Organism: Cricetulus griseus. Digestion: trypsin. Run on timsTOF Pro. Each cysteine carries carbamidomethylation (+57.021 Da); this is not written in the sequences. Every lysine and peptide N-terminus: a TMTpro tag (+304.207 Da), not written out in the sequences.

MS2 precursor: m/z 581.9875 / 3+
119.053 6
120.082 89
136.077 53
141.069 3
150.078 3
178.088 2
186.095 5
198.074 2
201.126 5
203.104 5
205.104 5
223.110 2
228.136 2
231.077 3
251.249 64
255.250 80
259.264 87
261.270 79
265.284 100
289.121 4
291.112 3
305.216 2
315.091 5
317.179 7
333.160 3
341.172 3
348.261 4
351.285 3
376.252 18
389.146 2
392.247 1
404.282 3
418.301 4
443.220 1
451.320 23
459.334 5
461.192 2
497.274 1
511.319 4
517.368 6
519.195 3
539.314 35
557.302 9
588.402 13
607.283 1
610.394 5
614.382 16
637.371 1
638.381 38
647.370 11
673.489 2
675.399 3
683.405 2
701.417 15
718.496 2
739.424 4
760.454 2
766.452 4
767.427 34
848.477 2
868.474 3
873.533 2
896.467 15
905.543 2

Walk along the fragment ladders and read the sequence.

A neutral mass of 1742.941 Da follows from the precursor at m/z 581.9875 with charge 3+.

The y series goes from the C-terminus, and its starting value is water plus a proton (19.018):
y1 451.320: +432.302 = K(+304.21)
y2 614.382: +163.062 = Y
y3 701.417: +87.035 = S
y4 848.477: +147.060 = F
From the end of the y ladder to the whole peptide (MH+): 895.47 = residues not identified by this step

b ions: N-terminus first, starting mass one proton (1.007):
b1 376.252: +375.245 = A with the terminal +304.21
b2 539.314: +163.062 = Y
b3 638.381: +99.067 = V
b4 767.427: +129.046 = E
b5 896.467: +129.040 = E

Result: AYVEEFSYK, 1742.938 Da (calculated).

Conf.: high
Fragment ions:
120.08 imm(F)
136.08 imm(Y)
305.22 intact tag
348.26 a1
376.25 b1
451.32 y1
511.32 a2
539.31 b2
610.39 a3
614.38 y2
638.38 b3
683.41 y3-H2O
701.42 y3
767.43 b4
848.48 y4
868.47 a5
896.47 b5
Probably co-isolated: VQDILVTDPPTSR [z=3] - y5 557.30, b3 647.37, b4 760.45, b5 873.53